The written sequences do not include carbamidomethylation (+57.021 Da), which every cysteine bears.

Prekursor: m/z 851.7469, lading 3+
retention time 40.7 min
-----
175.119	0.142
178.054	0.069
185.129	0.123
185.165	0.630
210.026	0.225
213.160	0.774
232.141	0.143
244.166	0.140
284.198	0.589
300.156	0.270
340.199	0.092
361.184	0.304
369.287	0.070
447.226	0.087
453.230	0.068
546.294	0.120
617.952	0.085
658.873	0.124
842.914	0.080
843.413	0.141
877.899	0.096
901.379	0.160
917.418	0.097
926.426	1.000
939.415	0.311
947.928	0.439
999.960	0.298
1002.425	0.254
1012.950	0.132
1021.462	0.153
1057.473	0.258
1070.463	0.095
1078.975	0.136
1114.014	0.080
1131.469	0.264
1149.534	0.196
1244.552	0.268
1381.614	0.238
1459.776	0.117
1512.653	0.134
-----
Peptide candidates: {"VLAIDFPGGK(carb)MHLETGGSSHDEGR": "very weak"}
Measured neutral mass: 2552.219 Da
Explained peaks: 175.119 is y1, 232.141 is y2, 361.184 is y3, 901.379 is y9, 1002.425 is y10, 1131.469 is y11, 1244.552 is y12, 1381.614 is y13, 1512.653 is y14, 947.928 is y18(2+), 1021.462 is y19(2+), 1078.975 is y20(2+), 213.160 is b2, 284.198 is b3, 939.415 is y18-NH3(2+), 1012.950 is y19-NH3(2+), 1070.463 is y20-NH3(2+), 185.165 is a2, 185.129 is internal LA, 300.156 is internal AID, 447.226 is internal AIDF

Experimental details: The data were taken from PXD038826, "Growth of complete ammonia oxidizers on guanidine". The specimen is from Candidatus Nitrospira inopinata. Protease used: trypsin. The instrument was Q Exactive HF, and the fragmentation method was HCD.